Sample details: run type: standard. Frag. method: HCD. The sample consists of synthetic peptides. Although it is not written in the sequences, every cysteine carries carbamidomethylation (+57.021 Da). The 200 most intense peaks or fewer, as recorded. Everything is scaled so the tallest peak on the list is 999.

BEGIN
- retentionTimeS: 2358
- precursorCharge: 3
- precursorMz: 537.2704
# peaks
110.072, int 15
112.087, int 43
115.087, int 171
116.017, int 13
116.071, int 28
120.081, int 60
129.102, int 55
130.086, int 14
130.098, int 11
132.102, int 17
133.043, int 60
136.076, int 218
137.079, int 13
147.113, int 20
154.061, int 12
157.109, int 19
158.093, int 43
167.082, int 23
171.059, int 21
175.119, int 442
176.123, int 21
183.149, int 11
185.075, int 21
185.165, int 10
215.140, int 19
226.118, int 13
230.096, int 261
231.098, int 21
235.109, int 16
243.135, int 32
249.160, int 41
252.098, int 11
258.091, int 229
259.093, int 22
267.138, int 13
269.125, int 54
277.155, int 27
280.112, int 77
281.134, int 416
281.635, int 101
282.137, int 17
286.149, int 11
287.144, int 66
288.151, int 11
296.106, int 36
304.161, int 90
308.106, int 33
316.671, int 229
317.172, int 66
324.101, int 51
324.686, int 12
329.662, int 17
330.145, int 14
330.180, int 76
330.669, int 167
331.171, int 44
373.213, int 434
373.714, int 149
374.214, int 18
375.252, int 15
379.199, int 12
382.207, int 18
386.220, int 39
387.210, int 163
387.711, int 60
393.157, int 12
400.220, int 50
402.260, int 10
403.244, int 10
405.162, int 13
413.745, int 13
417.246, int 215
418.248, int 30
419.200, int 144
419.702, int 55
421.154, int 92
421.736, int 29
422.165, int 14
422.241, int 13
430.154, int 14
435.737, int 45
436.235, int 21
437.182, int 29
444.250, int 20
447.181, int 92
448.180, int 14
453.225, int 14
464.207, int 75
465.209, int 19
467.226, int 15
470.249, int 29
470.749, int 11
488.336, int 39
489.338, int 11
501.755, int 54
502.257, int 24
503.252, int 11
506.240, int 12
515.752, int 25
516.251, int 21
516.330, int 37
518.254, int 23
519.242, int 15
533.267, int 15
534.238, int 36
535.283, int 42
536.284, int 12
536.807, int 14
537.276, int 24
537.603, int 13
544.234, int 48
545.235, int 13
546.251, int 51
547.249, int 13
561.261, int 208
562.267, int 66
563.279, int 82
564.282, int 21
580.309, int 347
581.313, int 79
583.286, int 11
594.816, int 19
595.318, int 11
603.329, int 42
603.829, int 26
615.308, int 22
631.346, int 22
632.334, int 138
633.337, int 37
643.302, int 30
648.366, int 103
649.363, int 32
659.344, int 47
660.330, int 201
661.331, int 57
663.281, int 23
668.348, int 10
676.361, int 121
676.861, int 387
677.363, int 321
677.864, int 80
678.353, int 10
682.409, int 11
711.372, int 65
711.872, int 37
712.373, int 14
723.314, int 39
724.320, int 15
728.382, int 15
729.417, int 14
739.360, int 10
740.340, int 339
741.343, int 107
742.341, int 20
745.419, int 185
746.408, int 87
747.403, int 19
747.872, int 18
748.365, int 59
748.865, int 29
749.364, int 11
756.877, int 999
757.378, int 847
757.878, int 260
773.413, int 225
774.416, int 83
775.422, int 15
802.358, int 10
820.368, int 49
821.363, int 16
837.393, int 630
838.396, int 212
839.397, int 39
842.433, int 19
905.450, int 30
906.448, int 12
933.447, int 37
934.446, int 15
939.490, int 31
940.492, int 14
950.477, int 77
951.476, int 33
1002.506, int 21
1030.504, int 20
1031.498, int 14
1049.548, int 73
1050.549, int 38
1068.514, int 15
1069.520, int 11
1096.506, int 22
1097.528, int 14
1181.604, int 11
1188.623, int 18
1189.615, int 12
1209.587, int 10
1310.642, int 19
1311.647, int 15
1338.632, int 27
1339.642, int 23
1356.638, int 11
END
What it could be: {"PCFRVLPCYLER": "high"}
PTMs: only the fixed ones
Mass error: -0.7 ppm
Matched intensity: 76%
Bond coverage: 11 of 11
Observed mass: 1608.789 Da
Residues whose order the peaks leave open: none
Interpreted peaks: y1 = 175.119, y2 = 304.161, y3 = 417.246, y4 = 580.309, y5 = 740.340, y6 = 837.393, y6^2 = 419.200, y7 = 950.477, y8 = 1049.548, y9^2 = 603.329, y10^2 = 676.861, y11^2 = 756.877, b2 = 258.091, b3 = 405.162, b4 = 561.261, b4^2 = 281.134, b5 = 660.330, b5^2 = 330.669, b6 = 773.413, b6^2 = 387.210, b7^2 = 435.737, b8 = 1030.504, b8^2 = 515.752, y1-H2O = 157.109, y1-NH3 = 158.093, y2-H2O = 286.149, y3-NH3 = 400.220, y4-NH3 = 563.279, y5-NH3 = 723.314, y6-NH3 = 820.368, y7-NH3 = 933.447, y7-NH3^2 = 467.226, y9-NH3 = 1188.623, y9-NH3^2 = 594.816, y10-NH3^2 = 668.348, y11-H2O^2 = 747.872, y11-NH3^2 = 748.365, b4-NH3 = 544.234, b5-NH3 = 643.302, a2 = 230.096, a4 = 533.267, a5 = 632.334, a6 = 745.419, a8 = 1002.506, internal-LE-CO = 215.140, internal-LE = 243.135, internal-YL-CO = 249.160, internal-YL = 277.155, internal-CF-CO = 280.112, internal-CY-CO = 296.106, internal-CF = 308.106, internal-CY = 324.101, internal-FRV = 403.244, internal-PCY = 421.154, internal-CYL = 437.182, internal-CFR = 464.207, internal-FRVL = 516.330, internal-LPCY = 534.238, internal-PCYLE = 663.281, R-NH3 immonium = 112.087, F immonium = 120.081, C(cam) immonium = 133.043, Y immonium = 136.076, Y immonium isotope = 137.079, y1 isotope = 176.123, a2 isotope = 231.098, b2 isotope = 259.093, b4^2 isotope = 281.635, b4^2 2nd isotope = 282.137, b5^2 isotope = 331.171, b6^2 isotope = 387.711, y3 isotope = 418.248, y6^2 isotope = 419.702, b7^2 isotope = 436.235, internal-CFR isotope = 465.209, b8^2 isotope = 516.251, b4-NH3 isotope = 545.235, b4 isotope = 562.267, y4-NH3 isotope = 564.282, y4 isotope = 581.313, y9-NH3^2 isotope = 595.318, y9^2 isotope = 603.829, a5 isotope = 633.337, b5 isotope = 661.331, y10^2 isotope = 677.363, y10^2 2nd isotope = 677.864, y5-NH3 isotope = 724.320, y5 isotope = 741.343, y5 2nd isotope = 742.341, y11-NH3^2 isotope = 748.865, y11-NH3^2 2nd isotope = 749.364, y11^2 isotope = 757.378, y11^2 2nd isotope = 757.878, b6 isotope = 774.416, b6 2nd isotope = 775.422, y6 isotope = 838.396, y6 2nd isotope = 839.397, y7-NH3 isotope = 934.446, y7 isotope = 951.476, y8 isotope = 1050.549